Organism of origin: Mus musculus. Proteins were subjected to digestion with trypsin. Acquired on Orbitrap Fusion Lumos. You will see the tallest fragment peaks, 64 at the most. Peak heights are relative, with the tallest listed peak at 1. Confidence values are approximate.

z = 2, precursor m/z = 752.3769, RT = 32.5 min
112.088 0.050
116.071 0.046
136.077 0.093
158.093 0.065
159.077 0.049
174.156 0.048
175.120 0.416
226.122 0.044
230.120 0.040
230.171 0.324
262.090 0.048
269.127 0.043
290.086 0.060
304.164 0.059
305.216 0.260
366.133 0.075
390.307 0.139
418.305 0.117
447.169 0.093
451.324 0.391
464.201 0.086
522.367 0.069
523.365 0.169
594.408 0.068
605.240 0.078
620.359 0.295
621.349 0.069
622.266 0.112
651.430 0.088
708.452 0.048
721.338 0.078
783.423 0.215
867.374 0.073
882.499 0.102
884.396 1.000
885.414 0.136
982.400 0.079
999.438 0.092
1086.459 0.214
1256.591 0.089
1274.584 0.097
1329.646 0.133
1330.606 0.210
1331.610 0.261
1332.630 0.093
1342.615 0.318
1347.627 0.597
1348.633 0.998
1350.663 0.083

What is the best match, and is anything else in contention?
[TMTpro]-ISDYVGTC[Carbamidomethyl]ER
Confidence: secure, 99%
Alternative assignments: none

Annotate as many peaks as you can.
112.088 (immonium R-NH3) | 136.077 (immonium Y) | 158.093 (y1-NH3) | 159.077 (internal-GT) | 175.120 (y1) | 262.090 (internal-TC[Carbamidomethyl]) | 304.164 (y2) | 305.216 (intact tag) | 366.133 (internal-SDY) | 390.307 (a1) | 418.305 (b1) | 447.169 (y3-NH3) | 464.201 (y3) | 605.240 (y5-NH3) | 620.359 (b3) | 622.266 (y5) | 721.338 (y6) | 783.423 (b4) | 867.374 (y7-NH3) | 882.499 (b5) | 884.396 (y7) | 982.400 (y8-NH3) | 999.438 (y8) | 1086.459 (y9) | 1329.646 (b9)

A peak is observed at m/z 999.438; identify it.
m/z 999.438 is identified as y8, representing the last 8 residues (DYVGTCER), charge 1+.

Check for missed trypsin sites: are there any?
None.

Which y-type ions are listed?
y1, y2, y3, y5, y6, y7, y8 and y9.

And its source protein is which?
Acyl-coenzyme A thioesterase MBLAC2 (Mblac2, Q8BL86), residues 205 to 214.